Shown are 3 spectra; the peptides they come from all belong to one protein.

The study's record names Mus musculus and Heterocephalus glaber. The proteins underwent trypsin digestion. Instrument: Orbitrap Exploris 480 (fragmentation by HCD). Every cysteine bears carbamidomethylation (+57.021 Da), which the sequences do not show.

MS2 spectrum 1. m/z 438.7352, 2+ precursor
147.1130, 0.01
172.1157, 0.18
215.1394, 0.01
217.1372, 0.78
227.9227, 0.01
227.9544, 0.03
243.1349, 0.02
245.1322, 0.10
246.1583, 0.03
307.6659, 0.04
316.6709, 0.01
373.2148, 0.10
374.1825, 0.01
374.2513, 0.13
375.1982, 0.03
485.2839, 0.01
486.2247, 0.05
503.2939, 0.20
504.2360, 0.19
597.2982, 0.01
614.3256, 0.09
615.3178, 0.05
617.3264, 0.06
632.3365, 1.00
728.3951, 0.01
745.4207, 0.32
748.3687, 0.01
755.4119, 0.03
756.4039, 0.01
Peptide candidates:
- MIEEARK | almost certain
Annotation:
147.1130, 0.01 = y1
172.1157, 0.18 = unassigned
215.1394, 0.01 = int IE-28
217.1372, 0.78 = a2
227.9227, 0.01 = unassigned
227.9544, 0.03 = unassigned
243.1349, 0.02 = int IE
245.1322, 0.10 = b2
246.1583, 0.03 = unassigned
307.6659, 0.04 = y5-18^2+
316.6709, 0.01 = y5^2+
373.2148, 0.10 = y6^2+
374.1825, 0.01 = unassigned
374.2513, 0.13 = y3
375.1982, 0.03 = unassigned
485.2839, 0.01 = y4-18
486.2247, 0.05 = unassigned
503.2939, 0.20 = y4
504.2360, 0.19 = unassigned
597.2982, 0.01 = unassigned
614.3256, 0.09 = y5-18
615.3178, 0.05 = unassigned
617.3264, 0.06 = unassigned
632.3365, 1.00 = y5
728.3951, 0.01 = y6-17
745.4207, 0.32 = y6
748.3687, 0.01 = unassigned
755.4119, 0.03 = unassigned
756.4039, 0.01 = unassigned

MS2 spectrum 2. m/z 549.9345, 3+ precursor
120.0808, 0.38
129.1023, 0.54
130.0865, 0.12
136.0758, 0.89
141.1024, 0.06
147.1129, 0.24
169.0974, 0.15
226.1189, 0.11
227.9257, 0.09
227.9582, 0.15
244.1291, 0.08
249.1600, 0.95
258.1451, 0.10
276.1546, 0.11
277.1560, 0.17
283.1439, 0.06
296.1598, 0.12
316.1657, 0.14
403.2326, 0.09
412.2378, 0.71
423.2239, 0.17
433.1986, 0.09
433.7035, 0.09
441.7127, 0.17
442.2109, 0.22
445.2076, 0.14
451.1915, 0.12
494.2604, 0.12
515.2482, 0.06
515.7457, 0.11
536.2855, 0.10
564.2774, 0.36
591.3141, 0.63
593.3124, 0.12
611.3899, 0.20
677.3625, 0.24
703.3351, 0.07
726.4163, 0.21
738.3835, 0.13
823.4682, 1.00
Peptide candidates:
- DKTKNCYFPAFEK | almost certain
Annotation:
120.0808, 0.38 = imm F
129.1023, 0.54 = y1-18
130.0865, 0.12 = y1-17
136.0758, 0.89 = imm Y
141.1024, 0.06 = unassigned
147.1129, 0.24 = y1
169.0974, 0.15 = unassigned
226.1189, 0.11 = b2-18
227.9257, 0.09 = unassigned
227.9582, 0.15 = unassigned
244.1291, 0.08 = b2
249.1600, 0.95 = unassigned
258.1451, 0.10 = y2-18
276.1546, 0.11 = y2
277.1560, 0.17 = unassigned
283.1439, 0.06 = unassigned
296.1598, 0.12 = y5^2+
316.1657, 0.14 = int FPA
403.2326, 0.09 = unassigned
412.2378, 0.71 = unassigned
423.2239, 0.17 = y3
433.1986, 0.09 = unassigned
433.7035, 0.09 = unassigned
441.7127, 0.17 = unassigned
442.2109, 0.22 = unassigned
445.2076, 0.14 = int PAFE
451.1915, 0.12 = unassigned
494.2604, 0.12 = y4
515.2482, 0.06 = unassigned
515.7457, 0.11 = unassigned
536.2855, 0.10 = unassigned
564.2774, 0.36 = unassigned
591.3141, 0.63 = y5
593.3124, 0.12 = unassigned
611.3899, 0.20 = unassigned
677.3625, 0.24 = unassigned
703.3351, 0.07 = unassigned
726.4163, 0.21 = unassigned
738.3835, 0.13 = y6
823.4682, 1.00 = unassigned

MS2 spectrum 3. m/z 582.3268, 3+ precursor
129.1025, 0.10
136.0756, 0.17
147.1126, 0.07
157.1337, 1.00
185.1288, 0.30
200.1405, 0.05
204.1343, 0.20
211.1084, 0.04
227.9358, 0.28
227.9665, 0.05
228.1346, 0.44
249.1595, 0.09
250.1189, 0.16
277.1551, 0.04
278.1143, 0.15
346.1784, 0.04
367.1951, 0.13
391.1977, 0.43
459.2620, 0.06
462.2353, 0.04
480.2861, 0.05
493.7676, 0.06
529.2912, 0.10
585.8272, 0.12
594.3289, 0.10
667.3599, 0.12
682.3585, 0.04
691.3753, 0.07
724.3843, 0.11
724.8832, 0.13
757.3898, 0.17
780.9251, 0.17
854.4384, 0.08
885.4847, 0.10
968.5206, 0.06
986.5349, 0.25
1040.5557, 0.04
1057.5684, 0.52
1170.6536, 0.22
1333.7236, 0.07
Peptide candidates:
- AILNYIATKYNLYGK | almost certain
Annotation:
129.1025, 0.10 = y1-18
136.0756, 0.17 = imm Y
147.1126, 0.07 = y1
157.1337, 1.00 = a2
185.1288, 0.30 = b2
200.1405, 0.05 = int LN-28
204.1343, 0.20 = y2
211.1084, 0.04 = unassigned
227.9358, 0.28 = unassigned
227.9665, 0.05 = unassigned
228.1346, 0.44 = int LN
249.1595, 0.09 = int YI-28
250.1189, 0.16 = int NY-28
277.1551, 0.04 = int YI
278.1143, 0.15 = int NY
346.1784, 0.04 = unassigned
367.1951, 0.13 = y3
391.1977, 0.43 = int LNY
459.2620, 0.06 = unassigned
462.2353, 0.04 = int NYIA
480.2861, 0.05 = y4
493.7676, 0.06 = y8^2+
529.2912, 0.10 = y9^2+
585.8272, 0.12 = y10^2+
594.3289, 0.10 = y5
667.3599, 0.12 = y11^2+
682.3585, 0.04 = unassigned
691.3753, 0.07 = unassigned
724.3843, 0.11 = y12^2+
724.8832, 0.13 = y12^2+ 13C
757.3898, 0.17 = y6
780.9251, 0.17 = y13^2+
854.4384, 0.08 = unassigned
885.4847, 0.10 = y7
968.5206, 0.06 = y8-18
986.5349, 0.25 = y8
1040.5557, 0.04 = y9-17
1057.5684, 0.52 = y9
1170.6536, 0.22 = y10
1333.7236, 0.07 = y11

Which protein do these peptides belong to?
Glutathione S-transferase (LOC101714852, G5BC72, Heterocephalus glaber).

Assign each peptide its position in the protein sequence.
AILNYIATKYNLYGK (70-84), DKTKNCYFPAFEK (126-138), MIEEARK (212-218).

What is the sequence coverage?
The coverage comes to 35 of 222 residues, or 16%.